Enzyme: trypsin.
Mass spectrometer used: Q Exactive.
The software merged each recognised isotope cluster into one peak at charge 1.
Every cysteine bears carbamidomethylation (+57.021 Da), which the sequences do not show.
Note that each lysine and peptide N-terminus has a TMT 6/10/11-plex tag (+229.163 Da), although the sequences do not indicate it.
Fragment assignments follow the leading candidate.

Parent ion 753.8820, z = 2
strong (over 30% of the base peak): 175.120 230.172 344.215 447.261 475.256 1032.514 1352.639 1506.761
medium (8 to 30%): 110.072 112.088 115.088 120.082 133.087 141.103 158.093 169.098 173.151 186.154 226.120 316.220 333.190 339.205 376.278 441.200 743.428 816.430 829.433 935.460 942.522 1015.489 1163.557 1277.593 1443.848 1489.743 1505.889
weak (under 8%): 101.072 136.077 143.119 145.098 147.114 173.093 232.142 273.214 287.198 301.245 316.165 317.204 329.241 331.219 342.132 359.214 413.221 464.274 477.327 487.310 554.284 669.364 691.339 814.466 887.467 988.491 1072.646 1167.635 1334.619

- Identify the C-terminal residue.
  Arginine (R).

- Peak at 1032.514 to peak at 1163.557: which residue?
  A difference of 131.043 is observed; it matches methionine (M), residue mass 131.040.

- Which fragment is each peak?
  175.120 y1, 232.142 y2, 333.190 y3, 691.339 y7, 935.460 y9, 1032.514 y10, 1163.557 y11, 344.215 b1, 475.256 b2, 669.364 b4, 816.430 b5, 887.467 b6, 158.093 y1-NH3, 316.165 y3-NH3, 1015.489 y10-NH3, 316.220 a1, 447.261 a2, 1506.761 precursor, 413.221 internal-PPFA, 112.088 imm R-NH3, 120.082 imm F, 230.172 tag ion

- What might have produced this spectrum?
  NMPPFATGETGR
Assignment confidence: very high, 99%

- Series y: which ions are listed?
  y1, y2, y3, y7, y9, y10 and y11.

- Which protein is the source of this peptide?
  Polyribonucleotide nucleotidyltransferase (pnp, Q0KCT4), residues 383 to 394.

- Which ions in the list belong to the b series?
  b1, b2, b4, b5 and b6.

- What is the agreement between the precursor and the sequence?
  Calculated m/z 753.8823 implies an error of -0.3 ppm.